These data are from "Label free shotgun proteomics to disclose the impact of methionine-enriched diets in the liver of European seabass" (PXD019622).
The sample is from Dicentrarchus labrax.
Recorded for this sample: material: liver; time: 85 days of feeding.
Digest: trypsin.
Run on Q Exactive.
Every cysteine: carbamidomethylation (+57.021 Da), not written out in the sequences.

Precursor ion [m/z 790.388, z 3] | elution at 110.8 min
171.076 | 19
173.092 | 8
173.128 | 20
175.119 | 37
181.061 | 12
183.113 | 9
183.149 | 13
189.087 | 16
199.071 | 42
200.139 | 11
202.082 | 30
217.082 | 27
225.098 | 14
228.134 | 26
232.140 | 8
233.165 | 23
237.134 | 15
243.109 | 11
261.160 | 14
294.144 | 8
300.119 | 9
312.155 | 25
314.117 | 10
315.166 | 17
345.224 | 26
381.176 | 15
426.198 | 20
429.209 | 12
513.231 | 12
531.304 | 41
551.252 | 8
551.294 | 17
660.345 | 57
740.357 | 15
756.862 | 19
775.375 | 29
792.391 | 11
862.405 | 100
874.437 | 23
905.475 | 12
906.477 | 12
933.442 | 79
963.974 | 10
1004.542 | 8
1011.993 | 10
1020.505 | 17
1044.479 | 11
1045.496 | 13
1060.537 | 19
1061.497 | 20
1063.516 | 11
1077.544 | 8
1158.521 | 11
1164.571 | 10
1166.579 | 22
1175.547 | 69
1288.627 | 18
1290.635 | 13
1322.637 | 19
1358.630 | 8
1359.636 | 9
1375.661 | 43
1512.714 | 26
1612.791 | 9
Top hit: ESLNSNIVHSINQASDEWGIR
Estimated probability: 99%
PTMs: none; Intensity explained: 72%; Residues the ladder does not order: E1-S2, N4-V8, G19-I20
What each peak is: 175.119 [y1 +R], 345.224 [y3 +GI], 531.304 [y4 +W], 660.345 [y5 +E], 775.375 [y6 +D], 862.405 [y7 +S], 933.442 [y8 +A], 1061.497 [y9 +Q], 1175.547 [y10 +N], 1288.627 [y11 +I], 1375.661 [y12 +S], 1512.714 [y13 +H], 756.862 [y13^2], 1020.505 [y18^2], 217.082 [b2 +ES], 1044.479 [y9-17], 1158.521 [y10-17], 1358.630 [y12-17], 1011.993 [y18-17^2], 199.071 [b2-18], 312.155 [b3-18], 426.198 [b4-18], 513.231 [b5-18], 740.357 [b7-18], 1063.516 [b10-18], 1290.635 [b12-18], 189.087 [a2], 200.139 [int LN-28], 202.082 [int NS], 225.098 [int HS], 228.134 [int LN], 237.134 [int VH], 243.109 [int NQ], 315.166 [int SLN], 429.209 [int LNSN], 1359.636 [y12-17 isotope]